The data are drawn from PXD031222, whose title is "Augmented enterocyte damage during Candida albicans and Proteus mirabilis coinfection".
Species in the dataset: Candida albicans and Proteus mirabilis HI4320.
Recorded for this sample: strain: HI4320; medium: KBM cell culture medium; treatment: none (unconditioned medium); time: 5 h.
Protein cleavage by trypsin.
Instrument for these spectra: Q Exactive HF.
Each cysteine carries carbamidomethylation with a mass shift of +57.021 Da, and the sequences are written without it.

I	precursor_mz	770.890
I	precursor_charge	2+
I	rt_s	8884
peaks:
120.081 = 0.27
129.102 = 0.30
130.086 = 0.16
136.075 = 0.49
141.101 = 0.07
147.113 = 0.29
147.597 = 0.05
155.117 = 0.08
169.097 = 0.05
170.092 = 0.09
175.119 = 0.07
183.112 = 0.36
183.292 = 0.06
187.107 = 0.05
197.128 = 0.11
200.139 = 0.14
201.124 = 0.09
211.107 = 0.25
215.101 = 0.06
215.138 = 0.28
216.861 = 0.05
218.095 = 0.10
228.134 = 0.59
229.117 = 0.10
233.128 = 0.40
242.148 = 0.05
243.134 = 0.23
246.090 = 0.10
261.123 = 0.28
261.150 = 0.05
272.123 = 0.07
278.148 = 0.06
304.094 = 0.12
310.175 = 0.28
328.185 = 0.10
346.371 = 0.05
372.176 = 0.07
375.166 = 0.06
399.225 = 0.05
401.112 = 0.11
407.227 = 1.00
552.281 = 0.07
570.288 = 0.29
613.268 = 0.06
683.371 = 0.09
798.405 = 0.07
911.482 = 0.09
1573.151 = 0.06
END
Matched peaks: y1 +K = 147.113, y2 +Y = 310.175, y3 +P = 407.227, y4 +Y = 570.288, y5 +I = 683.371, y6 +D = 798.405, y7 +I = 911.482, b2 +LN = 228.134, y1-H2O = 129.102, y1-NH3 = 130.086, y4-H2O = 552.281, b2-NH3 = 211.107, b6-NH3 = 613.268, a2 = 200.139, int DV-CO = 187.107, int ID-CO = 201.124, int DV = 215.101, int NM-CO = 218.095, int ID = 229.117, int YP-CO = 233.128, int NM = 246.090, int YP = 261.123, int GDV = 272.123, int MGD = 304.094, int DVI = 328.185, Imm-Y = 136.075
Shortlist:
1. LNMGDVIDIYPYK | very high, 99%
PTMs: none | Intensity explained: 71% | Cleavages seen: 8 of 12 | Neutral mass: 1539.765 Da | Order taken from the database: L1-N2, M3-V6